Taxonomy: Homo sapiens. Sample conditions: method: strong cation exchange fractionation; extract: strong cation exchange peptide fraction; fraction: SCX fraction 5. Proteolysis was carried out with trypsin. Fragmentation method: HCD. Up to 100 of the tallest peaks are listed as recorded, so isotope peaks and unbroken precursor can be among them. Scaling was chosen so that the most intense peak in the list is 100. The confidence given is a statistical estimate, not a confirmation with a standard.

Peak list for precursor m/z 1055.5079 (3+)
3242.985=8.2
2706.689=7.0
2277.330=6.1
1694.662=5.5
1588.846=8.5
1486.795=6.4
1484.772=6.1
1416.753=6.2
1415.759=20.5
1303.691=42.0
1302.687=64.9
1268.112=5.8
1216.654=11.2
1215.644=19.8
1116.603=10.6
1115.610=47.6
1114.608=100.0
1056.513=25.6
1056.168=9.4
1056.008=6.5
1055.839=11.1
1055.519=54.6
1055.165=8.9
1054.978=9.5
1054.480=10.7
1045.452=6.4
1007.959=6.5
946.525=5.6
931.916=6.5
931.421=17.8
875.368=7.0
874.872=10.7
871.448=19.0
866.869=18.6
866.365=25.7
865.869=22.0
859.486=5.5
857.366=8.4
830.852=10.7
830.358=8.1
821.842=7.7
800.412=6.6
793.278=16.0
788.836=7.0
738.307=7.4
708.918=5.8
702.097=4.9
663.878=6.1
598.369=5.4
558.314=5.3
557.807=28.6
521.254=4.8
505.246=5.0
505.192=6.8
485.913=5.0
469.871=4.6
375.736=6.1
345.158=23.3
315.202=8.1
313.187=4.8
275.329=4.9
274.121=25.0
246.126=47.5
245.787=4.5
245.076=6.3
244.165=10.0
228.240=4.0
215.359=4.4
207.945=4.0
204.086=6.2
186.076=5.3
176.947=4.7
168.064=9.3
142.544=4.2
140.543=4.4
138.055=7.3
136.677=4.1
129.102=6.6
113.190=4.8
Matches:
1) C(+57.02)IAC(+57.02)QC(+57.02)PSKQNQTTAISTPASSEISKAPK as its M+1 isotope, 0.90
Modifications: carbamidomethylation on C1, carbamidomethylation on C4 and carbamidomethylation on C6
Theoretical neutral mass: 3162.5108 Da
Bonds covered: 15 of 28
Protein: E3 SUMO-protein ligase RanBP2 (RANBP2, P49792)
Observed mass: 3163.502 Da (M+1 peak)
Ions assigned: 1114.608 = y11; 1302.687 = y13; 1115.610 = y11 M+1; 246.126 = a2; 1303.691 = y13 M+1; 557.807 = y11^2; 866.365 = b15-NH3^2; 274.121 = b2; 345.158 = b3; 865.869 = b15-H2O^2; 1415.759 = y14; 1215.644 = y12; 866.869 = b15-NH3^2 M+1; 931.421 = b16^2; 793.278 = b6; 1216.654 = y12 M+1; 830.852 = b14-NH3^2; 874.872 = b15^2; 244.165 = y2; 830.358 = b14-H2O^2; 315.202 = y3; 738.307 = b12^2; 788.836 = b13^2; 875.368 = b15^2 M+1; 505.192 = b4; 129.102 = y1-H2O; 931.916 = b16^2 M+1; 1486.795 = y15; 1416.753 = y14 M+1; 946.525 = y9; 859.486 = y8; 313.187 = PSK internal